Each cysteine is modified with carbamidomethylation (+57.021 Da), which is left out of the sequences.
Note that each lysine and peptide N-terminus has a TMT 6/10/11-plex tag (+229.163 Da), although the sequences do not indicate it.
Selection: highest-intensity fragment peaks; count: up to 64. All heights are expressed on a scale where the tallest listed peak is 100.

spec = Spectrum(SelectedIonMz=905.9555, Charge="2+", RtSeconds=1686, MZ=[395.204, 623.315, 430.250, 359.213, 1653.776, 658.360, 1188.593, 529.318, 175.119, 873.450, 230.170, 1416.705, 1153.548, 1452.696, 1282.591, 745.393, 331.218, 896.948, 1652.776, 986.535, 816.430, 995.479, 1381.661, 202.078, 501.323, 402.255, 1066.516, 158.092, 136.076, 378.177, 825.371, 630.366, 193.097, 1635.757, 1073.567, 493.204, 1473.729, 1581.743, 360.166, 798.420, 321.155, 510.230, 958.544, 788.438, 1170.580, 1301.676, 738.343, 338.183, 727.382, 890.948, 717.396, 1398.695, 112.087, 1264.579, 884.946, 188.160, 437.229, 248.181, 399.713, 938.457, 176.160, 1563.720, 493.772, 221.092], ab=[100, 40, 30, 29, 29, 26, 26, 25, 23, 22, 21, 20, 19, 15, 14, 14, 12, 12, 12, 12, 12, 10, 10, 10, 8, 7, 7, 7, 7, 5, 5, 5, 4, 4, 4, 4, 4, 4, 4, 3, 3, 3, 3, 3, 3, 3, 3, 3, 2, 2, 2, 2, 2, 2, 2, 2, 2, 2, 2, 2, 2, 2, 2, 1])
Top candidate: EAVESAGISDIN[Deamidated]GYR
Reliability: confident, 99%
PTMs: deamidation on N12 | Precursor mass error: +0.9 ppm | Intensity explained: 88% | Bond coverage: 14 of 14 | Protein match: Beta-ACP synthase (AOB46_09195, A0A0N0IWF9) | Position in protein: 85-99 | Precursor neutral mass: 1809.896 Da | Order not shown by the fragments: none
Assignments:
R-NH3 immonium: 112.09
Y immonium: 136.08
y1-NH3: 158.09
y1: 175.12
int. GY-CO: 193.10
int. GY: 221.09
intact tag: 230.17
y2-NH3: 321.16
a1: 331.22
y2: 338.18
b1: 359.21
y3-NH3: 378.18
y3: 395.20
a2: 402.26
b2: 430.25
y4-NH3: 493.20
a3: 501.32
y4: 510.23
b3: 529.32
y5: 623.32
a4: 630.37
b4: 658.36
a5: 717.40
b5-H2O: 727.38
y6: 738.34
b5: 745.39
a6: 788.44
b6-H2O: 798.42
b6: 816.43
y7: 825.37
b7: 873.45
precursor-H2O^2+: 896.95
y8: 938.46
a8: 958.54
b8: 986.54
y9: 995.48
y10: 1066.52
b9: 1073.57
y11: 1153.55
b10-H2O: 1170.58
b10: 1188.59
y12-H2O: 1264.58
y12: 1282.59
b11: 1301.68
y13: 1381.66
b12-H2O: 1398.70
b12: 1416.71
y14: 1452.70
b13: 1473.73

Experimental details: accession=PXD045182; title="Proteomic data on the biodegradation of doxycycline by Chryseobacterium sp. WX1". This sample is of Chryseobacterium sp. P567 origin. Sample details: strain: WX1; material: cells; time: 24 h; medium: doxycycline degradation medium. Peptides were generated by digestion with trypsin. How were the spectra acquired? On Orbitrap Exploris 480, using HCD.